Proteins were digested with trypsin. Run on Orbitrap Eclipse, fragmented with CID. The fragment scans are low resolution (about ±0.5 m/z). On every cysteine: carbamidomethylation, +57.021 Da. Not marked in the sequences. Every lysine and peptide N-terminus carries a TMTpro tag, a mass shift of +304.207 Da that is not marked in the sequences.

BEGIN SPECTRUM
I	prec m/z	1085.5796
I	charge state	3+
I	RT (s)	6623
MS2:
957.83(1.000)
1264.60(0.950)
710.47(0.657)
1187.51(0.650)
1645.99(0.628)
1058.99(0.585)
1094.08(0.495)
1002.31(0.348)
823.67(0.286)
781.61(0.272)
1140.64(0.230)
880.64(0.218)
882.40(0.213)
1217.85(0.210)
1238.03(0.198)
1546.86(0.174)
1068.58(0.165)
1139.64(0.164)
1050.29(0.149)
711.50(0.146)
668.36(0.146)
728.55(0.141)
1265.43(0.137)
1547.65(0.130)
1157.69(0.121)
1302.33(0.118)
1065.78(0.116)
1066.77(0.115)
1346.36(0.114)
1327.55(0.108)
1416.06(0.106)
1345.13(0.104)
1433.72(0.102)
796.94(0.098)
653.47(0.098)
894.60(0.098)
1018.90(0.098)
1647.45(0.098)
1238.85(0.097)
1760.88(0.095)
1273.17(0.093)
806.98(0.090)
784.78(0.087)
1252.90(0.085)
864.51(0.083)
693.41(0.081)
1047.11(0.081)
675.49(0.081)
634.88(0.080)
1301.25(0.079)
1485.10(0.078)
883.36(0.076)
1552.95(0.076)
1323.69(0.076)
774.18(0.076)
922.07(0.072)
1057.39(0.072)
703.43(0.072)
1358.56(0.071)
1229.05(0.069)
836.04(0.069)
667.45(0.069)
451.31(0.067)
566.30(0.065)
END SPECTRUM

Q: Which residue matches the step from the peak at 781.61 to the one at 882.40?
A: The match is threonine (T): gap 100.79, residue mass 101.05.

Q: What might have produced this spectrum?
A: {"QAEITQEISEIVGGTAALADATAGSDK": "almost certain"}

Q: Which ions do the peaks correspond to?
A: b16-H2O^2+ = 957.83, b23-H2O^2+ = 1264.60, y4 = 710.47, b21^2+ = 1187.51, b12 = 1645.99, b18^2+ = 1058.99, b19^2+ = 1094.08, b17^2+ = 1002.31, b12^2+ = 823.67, y5 = 781.61, y21^2+ = 1140.64, b14^2+ = 880.64, y6 = 882.40, b8 = 1217.85, b22^2+ = 1238.03, b11 = 1546.86, y8 = 1068.58, y9 = 1139.64, y4 isotope = 711.50, b4-H2O = 728.55, b25^2+ = 1345.13, b10 = 1433.72, y3 = 653.47, b23^2+ = 1273.17, y6-H2O = 864.51, y4-NH3 = 693.41, y6 isotope = 883.36, y14 = 1552.95, y11 = 1323.69, b11^2+ = 774.18, b15-H2O^2+ = 922.07, y1 = 451.31, y2 = 566.30

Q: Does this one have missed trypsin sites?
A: None were missed.

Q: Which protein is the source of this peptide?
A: ATP synthase gamma chain (atpG, A0A5P2BMB3), residues 280 to 306.

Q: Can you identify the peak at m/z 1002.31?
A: The peak at m/z 1002.31 belongs to b17^2+, i.e. the first 17 residues (QAEITQEISEIVGGTAA), charge 2+.

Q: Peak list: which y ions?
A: y1, y2, y3, y4, y5, y6, y8, y9, y11, y14 and y21.